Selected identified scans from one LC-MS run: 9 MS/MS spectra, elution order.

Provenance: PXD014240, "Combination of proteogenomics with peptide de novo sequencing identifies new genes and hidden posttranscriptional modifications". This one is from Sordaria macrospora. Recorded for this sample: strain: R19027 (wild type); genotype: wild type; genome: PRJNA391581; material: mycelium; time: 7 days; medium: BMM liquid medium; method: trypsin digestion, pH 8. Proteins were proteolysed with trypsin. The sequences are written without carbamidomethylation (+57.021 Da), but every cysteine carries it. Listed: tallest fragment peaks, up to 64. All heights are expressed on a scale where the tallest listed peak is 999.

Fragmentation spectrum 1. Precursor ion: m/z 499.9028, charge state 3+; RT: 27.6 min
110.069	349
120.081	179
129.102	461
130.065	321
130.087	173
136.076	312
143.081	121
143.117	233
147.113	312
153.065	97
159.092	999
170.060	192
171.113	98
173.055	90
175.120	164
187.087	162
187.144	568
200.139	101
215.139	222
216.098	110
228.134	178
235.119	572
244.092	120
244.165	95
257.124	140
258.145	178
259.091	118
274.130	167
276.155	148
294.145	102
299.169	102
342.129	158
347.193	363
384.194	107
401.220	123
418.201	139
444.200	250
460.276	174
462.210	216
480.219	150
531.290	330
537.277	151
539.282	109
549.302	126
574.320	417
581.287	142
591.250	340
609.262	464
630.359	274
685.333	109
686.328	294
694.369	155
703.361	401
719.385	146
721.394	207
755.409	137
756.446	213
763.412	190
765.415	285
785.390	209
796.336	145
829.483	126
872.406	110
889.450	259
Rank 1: HPGSTEWENLAEK (0.99)
Matched peaks: 147.113: y1 +K; 276.155: y2 +E; 347.193: y3 +A; 460.276: y4 +L; 574.320: y5 +N; 703.361: y6 +E; 235.119: b2 +HP; 480.219: b5 +GST; 609.262: b6 +E; 129.102: y1-H2O; 130.087: y1-NH3; 258.145: y2-H2O; 872.406: y7-NH3; 274.130: b3-H2O; 462.210: b5-H2O; 591.250: b6-H2O; 200.139: int(NL-CO); 216.098: int(EN-CO); 228.134: int(NL); 244.092: int(EN); 299.169: int(NLA); 159.092: imm(W)

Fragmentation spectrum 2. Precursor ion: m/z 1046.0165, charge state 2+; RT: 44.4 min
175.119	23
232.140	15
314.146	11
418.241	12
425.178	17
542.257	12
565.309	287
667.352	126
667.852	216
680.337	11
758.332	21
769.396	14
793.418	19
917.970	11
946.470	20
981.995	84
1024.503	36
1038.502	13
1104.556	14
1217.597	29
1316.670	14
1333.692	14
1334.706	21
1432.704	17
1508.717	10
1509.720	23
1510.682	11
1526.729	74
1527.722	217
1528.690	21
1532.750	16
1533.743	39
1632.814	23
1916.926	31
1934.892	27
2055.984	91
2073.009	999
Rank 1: EAGGQVTDVNGNRLDFSVGR (0.90)
Matched peaks: 175.119: y1 +R; 232.140: y2 +G; 418.241: y4 +SV; 565.309: y5 +F; 680.337: y6 +D; 793.418: y7 +L; 1333.692: y12; 667.352: y12++; 542.257: b6; 758.332: b8 +TD; 1526.729: b15; 1916.926: b19; 1217.597: y11-NH3; 1316.670: y12-NH3; 1532.750: y14-NH3; 425.178: b5-H2O; 1508.717: b15-H2O; 314.146: int(AGGQ); 1334.706: y12 13C

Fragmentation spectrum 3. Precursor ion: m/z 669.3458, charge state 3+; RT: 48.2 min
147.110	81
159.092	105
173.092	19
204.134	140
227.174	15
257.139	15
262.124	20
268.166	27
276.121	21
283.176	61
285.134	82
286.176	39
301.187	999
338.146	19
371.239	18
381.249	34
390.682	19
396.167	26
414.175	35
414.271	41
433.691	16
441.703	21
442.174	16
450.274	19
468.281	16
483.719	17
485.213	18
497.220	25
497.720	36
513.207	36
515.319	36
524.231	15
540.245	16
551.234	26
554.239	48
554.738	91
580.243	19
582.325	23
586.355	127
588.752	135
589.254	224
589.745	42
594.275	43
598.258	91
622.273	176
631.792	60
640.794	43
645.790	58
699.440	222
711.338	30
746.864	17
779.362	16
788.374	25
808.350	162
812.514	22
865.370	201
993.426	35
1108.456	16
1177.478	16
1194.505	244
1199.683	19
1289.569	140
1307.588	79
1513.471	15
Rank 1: HFEHAWGQNSIIATIPGK (0.99)
Matched peaks: 147.110: y1 +K; 204.134: y2 +G; 301.187: y3 +P; 414.271: y4 +I; 515.319: y5 +T; 586.355: y6 +A; 699.440: y7 +I; 812.514: y8 +I; 450.274: y9++ +S; 285.134: b2 +HF; 414.175: b3 +E; 551.234: b4 +H; 276.121: b4++; 622.273: b5 +A; 808.350: b6 +W; 865.370: b7 +G; 993.426: b8 +Q; 497.220: b8++; 554.239: b9++ +N; 1194.505: b10 +S; 1307.588: b11 +I; 283.176: y3-H2O; 396.167: b3-H2O; 1177.478: b10-NH3; 588.752: b10-H2O++; 1289.569: b11-H2O; 645.790: b11-NH3++; 788.374: b14-NH3++; 257.139: a2; 594.275: a5; 173.092: int(AT); 227.174: int(II); 268.166: int(IPG); 286.176: int(IAT); 338.146: int(EHA); 485.213: int(FEHA); 159.092: imm(W)

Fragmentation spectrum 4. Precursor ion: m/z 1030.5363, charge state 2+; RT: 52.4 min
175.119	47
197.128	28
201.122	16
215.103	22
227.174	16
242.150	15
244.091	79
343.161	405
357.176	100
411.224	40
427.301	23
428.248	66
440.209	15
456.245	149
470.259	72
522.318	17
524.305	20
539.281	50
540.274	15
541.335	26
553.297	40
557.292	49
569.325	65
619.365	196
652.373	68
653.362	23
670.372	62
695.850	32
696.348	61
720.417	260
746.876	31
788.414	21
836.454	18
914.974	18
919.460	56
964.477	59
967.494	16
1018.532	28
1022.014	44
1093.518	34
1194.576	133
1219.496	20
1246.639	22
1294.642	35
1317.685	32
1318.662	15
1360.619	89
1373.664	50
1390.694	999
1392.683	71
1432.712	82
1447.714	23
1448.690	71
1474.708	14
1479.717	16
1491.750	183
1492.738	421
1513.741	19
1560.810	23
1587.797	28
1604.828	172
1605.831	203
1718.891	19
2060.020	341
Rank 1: VDQILTPVTEEDTPPHLR (0.99)
Matched peaks: 175.119: y1 +R; 522.318: y4 +PHL; 619.365: y5 +P; 720.417: y6 +T; 964.477: y8 +ED; 1093.518: y9 +E; 1194.576: y10 +T; 1390.694: y12 +PV; 695.850: y12++; 1491.750: y13 +T; 1604.828: y14 +L; 215.103: b2 +VD; 343.161: b3 +Q; 456.245: b4 +I; 569.325: b5 +L; 670.372: b6 +T; 1373.664: y12-NH3; 1474.708: y13-NH3; 1587.797: y14-NH3; 914.974: y16-NH3++; 652.373: b6-H2O; 428.248: a4; 541.335: a5; 1022.014: precursor-NH3++; 197.128: int(PV); 201.122: int(VT); 227.174: int(IL); 242.150: int(QI); 244.091: int(DQ); 357.176: int(DQI); 470.259: int(DQIL); 1605.831: y14 13C

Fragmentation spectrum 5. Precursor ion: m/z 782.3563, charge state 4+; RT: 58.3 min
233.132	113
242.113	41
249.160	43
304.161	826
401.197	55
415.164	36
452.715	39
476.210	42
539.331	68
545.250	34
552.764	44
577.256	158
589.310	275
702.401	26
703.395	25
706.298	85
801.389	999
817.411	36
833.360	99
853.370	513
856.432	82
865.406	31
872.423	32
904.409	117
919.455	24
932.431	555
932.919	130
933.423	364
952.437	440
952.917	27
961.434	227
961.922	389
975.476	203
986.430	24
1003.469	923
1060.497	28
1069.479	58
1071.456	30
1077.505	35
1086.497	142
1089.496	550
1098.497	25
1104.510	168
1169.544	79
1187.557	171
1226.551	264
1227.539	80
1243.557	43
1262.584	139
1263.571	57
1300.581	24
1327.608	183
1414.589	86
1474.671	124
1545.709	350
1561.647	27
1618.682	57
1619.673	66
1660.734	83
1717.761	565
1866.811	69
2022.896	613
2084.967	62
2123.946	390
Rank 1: VFRGEPDMATTGFGDAFTHHVFETGDER (0.99)
Matched peaks: 304.161: y2 +ER; 476.210: y4 +GD; 577.256: y5 +T; 706.298: y6 +E; 853.370: y7 +F; 952.437: y8 +V; 1089.496: y9 +H; 545.250: y9++; 1226.551: y10 +H; 1327.608: y11 +T; 1474.671: y12 +F; 1545.709: y13 +A; 1660.734: y14 +D; 1717.761: y15 +G; 932.919: y16++ +F; 961.434: y17++ +G; 2022.896: y18 +T; 2123.946: y19 +T; 589.310: b5; 801.389: b7 +PD; 401.197: b7++; 932.431: b8 +M; 1003.469: b9 +A; 1104.510: b10 +T; 552.764: b10++; 1262.584: b12 +TG; 952.917: y17-NH3++; 986.430: b9-NH3; 1086.497: b10-H2O; 1187.557: b11-H2O; 975.476: a9; 415.164: int(PDMA)

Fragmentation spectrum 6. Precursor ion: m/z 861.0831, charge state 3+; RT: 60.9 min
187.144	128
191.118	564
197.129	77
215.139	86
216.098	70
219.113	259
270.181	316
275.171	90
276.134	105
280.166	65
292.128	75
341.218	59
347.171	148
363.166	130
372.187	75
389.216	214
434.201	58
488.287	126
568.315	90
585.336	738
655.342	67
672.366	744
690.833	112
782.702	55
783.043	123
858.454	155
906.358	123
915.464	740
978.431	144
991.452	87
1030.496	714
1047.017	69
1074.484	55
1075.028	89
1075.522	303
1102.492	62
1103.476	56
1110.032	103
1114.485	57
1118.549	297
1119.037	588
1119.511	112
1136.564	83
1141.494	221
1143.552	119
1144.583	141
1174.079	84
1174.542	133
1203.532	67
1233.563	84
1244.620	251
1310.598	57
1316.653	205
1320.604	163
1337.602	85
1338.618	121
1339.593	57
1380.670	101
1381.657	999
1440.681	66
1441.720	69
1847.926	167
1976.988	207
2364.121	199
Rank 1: AFQSGDESRYPVTLDGWSPVNGAK (0.99)
Matched peaks: 275.171: y3 +GAK; 389.216: y4 +N; 488.287: y5 +V; 585.336: y6 +P; 672.366: y7 +S; 858.454: y8 +W; 915.464: y9 +G; 1030.496: y10 +D; 1244.620: y12 +TL; 219.113: b2 +AF; 347.171: b3 +Q; 434.201: b4 +S; 978.431: b9; 1141.494: b10 +Y; 1337.602: b12 +PV; 2364.121: b22; 372.187: y4-NH3; 568.315: y6-NH3; 655.342: y7-NH3; 1320.604: b12-NH3; 191.118: a2; 187.144: int(TL-CO); 197.129: int(PV); 215.139: int(TL); 216.098: int(QS); 276.134: int(FQ); 363.166: int(FQS)

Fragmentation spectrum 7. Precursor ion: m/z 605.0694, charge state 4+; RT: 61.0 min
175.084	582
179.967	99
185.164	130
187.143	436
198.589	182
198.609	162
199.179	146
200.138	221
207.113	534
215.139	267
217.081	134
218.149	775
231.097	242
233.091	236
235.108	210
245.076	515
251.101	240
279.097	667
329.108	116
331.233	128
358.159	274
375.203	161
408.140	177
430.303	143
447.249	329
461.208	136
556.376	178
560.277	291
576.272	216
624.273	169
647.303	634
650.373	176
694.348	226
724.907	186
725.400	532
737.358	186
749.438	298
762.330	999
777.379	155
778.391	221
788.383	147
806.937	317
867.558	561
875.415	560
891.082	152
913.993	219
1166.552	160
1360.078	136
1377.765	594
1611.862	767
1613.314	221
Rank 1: YDELATLYANSEFKDKVVIAK (0.90)
Matched peaks: 218.149: y2 +AK; 331.233: y3 +I; 430.303: y4 +V; 1377.765: y12; 724.907: y13++ +A; 1611.862: y14 +Y; 279.097: b2 +YD; 408.140: b3 +E; 200.138: y2-H2O; 788.383: b7-H2O; 251.101: a2; 358.159: int(DEL)

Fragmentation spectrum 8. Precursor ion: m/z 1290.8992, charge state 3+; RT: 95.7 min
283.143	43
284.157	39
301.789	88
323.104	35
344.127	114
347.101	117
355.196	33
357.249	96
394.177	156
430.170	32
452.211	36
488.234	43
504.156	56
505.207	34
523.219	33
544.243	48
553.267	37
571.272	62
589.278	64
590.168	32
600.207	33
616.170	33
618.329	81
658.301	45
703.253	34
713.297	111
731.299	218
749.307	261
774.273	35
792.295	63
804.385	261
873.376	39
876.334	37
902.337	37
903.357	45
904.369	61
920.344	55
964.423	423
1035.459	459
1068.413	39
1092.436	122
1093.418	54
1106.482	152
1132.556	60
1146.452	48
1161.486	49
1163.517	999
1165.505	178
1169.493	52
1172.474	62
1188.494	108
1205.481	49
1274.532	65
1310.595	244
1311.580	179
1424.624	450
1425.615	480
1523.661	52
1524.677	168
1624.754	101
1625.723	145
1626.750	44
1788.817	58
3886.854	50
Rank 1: LSTADTCPMDLSSQNWEFYTVNFGAACGECTIPK (0.90)
Matched peaks: 357.249: y3 +IPK; 618.329: y5 +CT; 804.385: y7 +GE; 964.423: y8 +C; 1035.459: y9 +A; 1106.482: y10 +A; 1163.517: y11 +G; 1310.595: y12 +F; 1424.624: y13 +N; 1624.754: y15 +TV; 488.234: b5; 589.278: b6 +T; 749.307: b7 +C; 1092.436: b10 +PMD; 284.157: b3-H2O; 355.196: b4-H2O; 571.272: b6-H2O; 731.299: b7-H2O; 1274.532: b12-H2O; 344.127: int(PMD); 347.101: int(CGE); 430.170: int(NWE); 504.156: int(CPMD); 544.243: int(PMDLS); 1425.615: y13 13C

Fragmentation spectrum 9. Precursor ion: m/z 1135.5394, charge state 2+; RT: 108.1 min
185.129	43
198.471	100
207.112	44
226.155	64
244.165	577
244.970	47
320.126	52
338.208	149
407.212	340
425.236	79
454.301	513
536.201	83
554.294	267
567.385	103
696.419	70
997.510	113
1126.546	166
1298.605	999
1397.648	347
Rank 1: (-17.03)-QLLSFGDEVGDEDGEELPLPK (0.90)
Matched peaks: 244.165: y2 +PK; 454.301: y4 +PL; 567.385: y5 +L; 696.419: y6 +E; 997.510: y9 +DGE; 1126.546: y10 +E; 1298.605: y12 +GD; 338.208: b3 +(-17.03)-QLL; 425.236: b4 +S; 226.155: y2-H2O; 207.112: b2-H2O; 554.294: b5-H2O